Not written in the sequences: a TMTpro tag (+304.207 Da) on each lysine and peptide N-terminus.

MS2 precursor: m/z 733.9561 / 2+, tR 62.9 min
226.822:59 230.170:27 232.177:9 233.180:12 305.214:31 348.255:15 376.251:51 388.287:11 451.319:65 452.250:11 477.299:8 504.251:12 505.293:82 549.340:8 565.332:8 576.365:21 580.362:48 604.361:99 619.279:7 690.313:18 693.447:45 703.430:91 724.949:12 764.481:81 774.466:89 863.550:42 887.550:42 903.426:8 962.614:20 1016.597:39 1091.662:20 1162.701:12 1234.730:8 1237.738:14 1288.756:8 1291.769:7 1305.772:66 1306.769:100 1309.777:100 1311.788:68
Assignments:
m/z 451.319: y1
m/z 580.362: y2
m/z 693.447: y3
m/z 764.481: y4
m/z 863.550: y5
m/z 962.614: y6
m/z 1091.662: y7
m/z 376.251: b1
m/z 505.293: b2
m/z 604.361: b3
m/z 703.430: b4
m/z 774.466: b5
m/z 887.550: b6
m/z 1016.597: b7
m/z 348.255: a1
m/z 477.299: a2
m/z 576.365: a3
m/z 724.949: precursor-18^2+
m/z 305.214: tag ion
Shortlist:
#1 AEVVALEK (very strong, 99%)
Mods: only the fixed ones; Molecular formula: C54[13C]14H117N11[15N]4O19; Bonds covered: 7 of 7; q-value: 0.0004; From protein: Peptide chain release factor 2 (prfB, Q6MMY2); Protein positions: 49-56; Species: Bdellovibrio bacteriovorus; Measured neutral mass: 1465.898 Da; Order not fixed by the main ion series: none
Looks chimeric with: M(ox)IQEQTMLNVADNSGAR (3+), giving y5 504.251, b2 565.332, y6 619.279, y7 690.313, y9 903.426

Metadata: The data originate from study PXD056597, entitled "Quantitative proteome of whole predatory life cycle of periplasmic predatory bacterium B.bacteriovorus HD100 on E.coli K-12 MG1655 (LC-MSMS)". The sample was prepared from Bdellovibrio bacteriovorus HD100. Experimental condition: strain: HD100 and K-12 MG1655; material: cell pellet; genotype: wild type; medium: Ca/HEPES buffer. Proteins were proteolysed with trypsin. MS/MS acquired on Orbitrap Fusion Lumos.